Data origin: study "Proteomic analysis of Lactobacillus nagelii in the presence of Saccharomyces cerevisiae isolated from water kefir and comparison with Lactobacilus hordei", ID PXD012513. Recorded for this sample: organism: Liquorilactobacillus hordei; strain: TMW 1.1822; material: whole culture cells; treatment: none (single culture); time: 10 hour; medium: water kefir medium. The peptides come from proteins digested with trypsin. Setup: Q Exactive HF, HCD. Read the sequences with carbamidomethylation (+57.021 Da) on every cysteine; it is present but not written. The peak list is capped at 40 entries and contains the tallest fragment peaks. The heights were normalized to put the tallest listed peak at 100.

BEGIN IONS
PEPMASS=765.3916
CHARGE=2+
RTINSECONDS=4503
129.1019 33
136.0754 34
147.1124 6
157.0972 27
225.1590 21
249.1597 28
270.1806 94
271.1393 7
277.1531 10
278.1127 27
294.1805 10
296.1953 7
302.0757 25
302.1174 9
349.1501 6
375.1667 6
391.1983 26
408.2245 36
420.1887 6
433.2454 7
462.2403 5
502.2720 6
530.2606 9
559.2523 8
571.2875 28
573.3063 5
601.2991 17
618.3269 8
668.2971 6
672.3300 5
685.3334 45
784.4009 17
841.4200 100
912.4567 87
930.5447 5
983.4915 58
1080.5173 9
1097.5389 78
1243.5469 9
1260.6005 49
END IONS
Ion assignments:
129.1019: a2
136.0754: imm. Y
147.1124: y1
157.0972: b2
270.1806: b3
271.1393: int(GVN)
277.1531: y2-NH3
278.1127: int(YN)
294.1805: y2
349.1501: int(YNA)
391.1983: y3-NH3
408.2245: y3
420.1887: int(YNAA)
433.2454: b4
530.2606: b5-NH3
571.2875: y4
601.2991: b6-NH3
618.3269: b6
668.2971: y5-NH3
672.3300: b7-NH3
685.3334: y5
784.4009: y6
841.4200: y7
912.4567: y8
983.4915: y9
1080.5173: y10-NH3
1097.5389: y10
1260.6005: y11
Call: GVIYNAAGVNYNFK
Certainty: 0.99
Mods: none | Chemical formula: C71H104N18O20 | Mass error: +0.8 ppm | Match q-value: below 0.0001